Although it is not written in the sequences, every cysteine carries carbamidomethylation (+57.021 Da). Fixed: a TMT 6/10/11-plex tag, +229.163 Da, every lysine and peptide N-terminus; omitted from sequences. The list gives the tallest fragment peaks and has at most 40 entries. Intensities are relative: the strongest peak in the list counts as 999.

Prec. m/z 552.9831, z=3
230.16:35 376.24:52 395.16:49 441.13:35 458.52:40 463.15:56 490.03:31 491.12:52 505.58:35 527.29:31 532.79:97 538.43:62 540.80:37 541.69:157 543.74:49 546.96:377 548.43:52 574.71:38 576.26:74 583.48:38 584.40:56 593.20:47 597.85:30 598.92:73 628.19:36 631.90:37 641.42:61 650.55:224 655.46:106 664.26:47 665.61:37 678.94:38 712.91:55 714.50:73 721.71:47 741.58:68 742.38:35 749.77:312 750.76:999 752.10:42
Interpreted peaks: 376.24 = y1 +K, 463.15 = y2 +S, 576.26 = y3 +L, 628.19 = y9^2, 541.69 = b8^2, 546.96 = p-18^3
Putative peptide: TASWLAAELSK, carrying a sodium ion in place of a proton (+21.982 Da) at an undetermined site, 60%

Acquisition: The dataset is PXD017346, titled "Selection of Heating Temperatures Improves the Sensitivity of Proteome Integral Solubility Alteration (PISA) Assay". Species: Homo sapiens. Sample details: material: cell line lysate. Protease for the digest: trypsin. Instrument used: Orbitrap Fusion. Fragmentation used: CID. Fragment m/z values are accurate only to about 0.5.